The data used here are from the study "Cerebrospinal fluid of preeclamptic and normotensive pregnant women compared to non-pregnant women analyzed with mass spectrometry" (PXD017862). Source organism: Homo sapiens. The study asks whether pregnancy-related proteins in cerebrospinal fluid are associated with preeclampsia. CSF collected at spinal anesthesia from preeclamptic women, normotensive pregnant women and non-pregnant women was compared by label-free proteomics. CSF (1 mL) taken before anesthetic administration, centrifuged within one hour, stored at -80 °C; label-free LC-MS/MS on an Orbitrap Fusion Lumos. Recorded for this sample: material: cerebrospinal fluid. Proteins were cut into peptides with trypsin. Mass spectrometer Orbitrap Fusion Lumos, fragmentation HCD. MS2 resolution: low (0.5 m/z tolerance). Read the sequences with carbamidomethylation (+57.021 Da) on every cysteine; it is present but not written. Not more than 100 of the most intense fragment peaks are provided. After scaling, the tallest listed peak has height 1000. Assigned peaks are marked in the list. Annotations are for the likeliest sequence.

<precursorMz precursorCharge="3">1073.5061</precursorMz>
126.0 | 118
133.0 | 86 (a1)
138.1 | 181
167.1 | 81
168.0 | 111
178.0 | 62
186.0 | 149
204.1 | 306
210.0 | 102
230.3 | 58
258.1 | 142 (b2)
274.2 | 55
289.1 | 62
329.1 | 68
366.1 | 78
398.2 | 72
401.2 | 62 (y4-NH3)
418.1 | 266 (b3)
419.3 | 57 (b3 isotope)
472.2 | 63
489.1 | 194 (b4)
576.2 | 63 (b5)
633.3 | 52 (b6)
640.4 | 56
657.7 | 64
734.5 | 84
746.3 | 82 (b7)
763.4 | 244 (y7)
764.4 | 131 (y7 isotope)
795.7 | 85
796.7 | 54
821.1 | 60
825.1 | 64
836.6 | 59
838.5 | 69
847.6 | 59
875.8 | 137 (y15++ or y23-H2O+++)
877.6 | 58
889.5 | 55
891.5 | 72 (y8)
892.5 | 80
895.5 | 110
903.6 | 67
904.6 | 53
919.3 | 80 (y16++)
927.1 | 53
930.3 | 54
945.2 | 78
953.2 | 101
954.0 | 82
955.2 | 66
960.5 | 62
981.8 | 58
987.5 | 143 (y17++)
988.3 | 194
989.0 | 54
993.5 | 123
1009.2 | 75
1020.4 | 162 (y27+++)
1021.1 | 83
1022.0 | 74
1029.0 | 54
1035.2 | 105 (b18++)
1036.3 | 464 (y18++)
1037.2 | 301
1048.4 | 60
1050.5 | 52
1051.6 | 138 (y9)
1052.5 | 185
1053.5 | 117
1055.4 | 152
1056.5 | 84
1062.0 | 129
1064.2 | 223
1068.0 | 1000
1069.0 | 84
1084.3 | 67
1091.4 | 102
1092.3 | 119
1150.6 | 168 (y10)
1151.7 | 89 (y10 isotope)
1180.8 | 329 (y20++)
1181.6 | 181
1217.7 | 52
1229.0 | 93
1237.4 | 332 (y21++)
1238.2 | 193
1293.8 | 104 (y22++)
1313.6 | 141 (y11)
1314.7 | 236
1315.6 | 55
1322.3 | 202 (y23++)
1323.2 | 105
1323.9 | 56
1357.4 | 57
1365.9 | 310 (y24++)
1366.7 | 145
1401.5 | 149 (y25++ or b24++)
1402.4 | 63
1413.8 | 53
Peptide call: CPCASGLLCQ(+0.98)PHSHSLVYVCKPTFVGSR (uncertain, 55%)
Observed mass: 3217.496 Da